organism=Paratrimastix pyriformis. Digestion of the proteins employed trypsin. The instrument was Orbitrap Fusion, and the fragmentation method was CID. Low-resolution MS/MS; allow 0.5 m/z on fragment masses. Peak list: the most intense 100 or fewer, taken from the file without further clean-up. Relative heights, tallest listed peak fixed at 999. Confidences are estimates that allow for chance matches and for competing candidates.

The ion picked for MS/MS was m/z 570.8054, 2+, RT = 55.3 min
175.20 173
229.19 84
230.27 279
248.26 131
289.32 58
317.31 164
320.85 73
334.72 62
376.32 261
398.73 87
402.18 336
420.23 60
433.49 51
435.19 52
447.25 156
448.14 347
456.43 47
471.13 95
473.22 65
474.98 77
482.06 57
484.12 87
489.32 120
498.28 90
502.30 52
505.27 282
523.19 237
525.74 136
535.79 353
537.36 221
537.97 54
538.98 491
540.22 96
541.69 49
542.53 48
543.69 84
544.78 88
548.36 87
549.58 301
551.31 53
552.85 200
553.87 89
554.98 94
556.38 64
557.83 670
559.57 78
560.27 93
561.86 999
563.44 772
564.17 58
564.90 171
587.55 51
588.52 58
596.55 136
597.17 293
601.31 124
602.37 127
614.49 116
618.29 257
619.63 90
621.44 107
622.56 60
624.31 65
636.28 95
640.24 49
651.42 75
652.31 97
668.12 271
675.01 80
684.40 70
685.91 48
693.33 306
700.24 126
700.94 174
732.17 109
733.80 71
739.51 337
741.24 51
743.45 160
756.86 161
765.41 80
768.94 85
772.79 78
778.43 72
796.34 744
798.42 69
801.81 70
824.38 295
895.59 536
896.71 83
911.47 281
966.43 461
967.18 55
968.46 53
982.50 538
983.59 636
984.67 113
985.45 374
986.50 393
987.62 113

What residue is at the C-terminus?
Arginine (R).

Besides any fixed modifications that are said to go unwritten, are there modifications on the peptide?
Yes, it bears a TMT 6/10/11-plex tag on the N-terminus.

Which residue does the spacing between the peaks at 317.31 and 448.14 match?
The residue matching the gap of 130.83 is methionine (M), residue mass 131.04.

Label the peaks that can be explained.
y1 at 175.20; b1 at 317.31; a2 at 420.23; b2 at 448.14; y4 at 473.22; b3 at 505.27; precursor-H2O++ at 561.86; y5 at 636.28; y6 at 693.33; b5-H2O at 778.43; b5 at 796.34; y7 at 824.38; b7 at 966.43

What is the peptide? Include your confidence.
1. [TMT6plex]-SMGYQVAR [firm]

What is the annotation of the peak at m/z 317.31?
m/z 317.31 is b1: the first residue (S), charge 1+.

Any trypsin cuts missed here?
None.

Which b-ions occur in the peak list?
b1, b2, b3, b5 and b7.

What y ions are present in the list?
y1, y4, y5, y6 and y7.